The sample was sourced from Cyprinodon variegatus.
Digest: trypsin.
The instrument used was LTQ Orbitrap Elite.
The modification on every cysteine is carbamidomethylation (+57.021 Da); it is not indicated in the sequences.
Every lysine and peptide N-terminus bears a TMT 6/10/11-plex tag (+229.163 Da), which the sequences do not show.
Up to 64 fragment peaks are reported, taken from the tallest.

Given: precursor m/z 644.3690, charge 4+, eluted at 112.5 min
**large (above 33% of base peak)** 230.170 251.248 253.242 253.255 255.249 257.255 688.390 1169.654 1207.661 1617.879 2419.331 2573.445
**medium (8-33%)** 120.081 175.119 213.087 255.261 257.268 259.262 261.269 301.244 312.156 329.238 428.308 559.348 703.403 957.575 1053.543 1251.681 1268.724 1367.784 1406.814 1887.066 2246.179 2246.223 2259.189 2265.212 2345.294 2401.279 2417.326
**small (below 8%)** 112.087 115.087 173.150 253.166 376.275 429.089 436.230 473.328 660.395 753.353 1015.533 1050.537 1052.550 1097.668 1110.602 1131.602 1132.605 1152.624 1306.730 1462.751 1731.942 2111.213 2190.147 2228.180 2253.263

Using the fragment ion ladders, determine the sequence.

The precursor has m/z 644.3690 and charge 4+, which gives a neutral mass of 2573.447 Da.

For the y series, read from the C-terminus and start from water plus a proton (19.018):
y1 175.119: +156.101 = R
y3 436.230: +261.111 = a mass that would fit F + N
y(n) 753.353: +317.123 = a mass that would fit M + W
y(n) 1110.602: +357.249 = K(+229.16)
y(n) 1207.661: +97.059 = P
y(n) 1306.730: +99.069 = V
y(n) 1617.879: +311.149 = unidentified residues
y(n) 1887.066: +269.187 = a mass that would fit L/I + R
y(n) 2246.223: +359.157 = unidentified residues
Delta mass, final y ion to intact peptide (MH+): 328.23 = V with the terminal +229.16

Stepping through the b ions from the N-terminus, beginning from a proton (1.007):
b1 329.238: +328.231 = V with the terminal +229.16
b2 428.308: +99.070 = V
b3 559.348: +131.040 = M
b4 688.390: +129.042 = E
b6 957.575: +269.185 = a mass that would fit L/I + R
b8 1169.654: +212.079 = a mass that would fit D + P
b9 1268.724: +99.070 = V
b10 1367.784: +99.060 = V
b(n) 2253.263: +885.479 = unidentified residues
Remainder from the last b ion to MH+ minus water: 303.18 = a mass that would fit F + R

From b 2253.263, y 436.230 and the neutral mass: 114.03 = N
From b 2253.263, y 175.119 and the neutral mass: 147.08 = F

Result: VVME[269.185 Da][212.079 Da]VVPK[317.123 Da]NFR, incomplete where a mass is shown.

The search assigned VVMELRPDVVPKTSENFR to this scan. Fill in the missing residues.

269.185: LR, 269.185 by calculation
212.079: PD, 212.080 by calculation
317.123: TSE, 317.122 by calculation
Its calculated mass is 2573.441 Da, and the precursor gives 2573.447.

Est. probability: 0.99
Explained peaks: y1 at 175.119; y3 at 436.230; y6 at 753.353; y7 at 1110.602; y8 at 1207.661; y9 at 1306.730; y10(2+) at 703.403; y12 at 1617.879; y14 at 1887.066; y17 at 2246.223; b1 at 329.238; b2 at 428.308; b3 at 559.348; b4 at 688.390; b6 at 957.575; b8 at 1169.654; b9 at 1268.724; b10 at 1367.784; b16 at 2253.263; b8-NH3 at 1152.624; a1 at 301.244; a4 at 660.395; int. PDV at 312.156; R-NH3 immonium at 112.087; F immonium at 120.081; cleaved tag at 230.170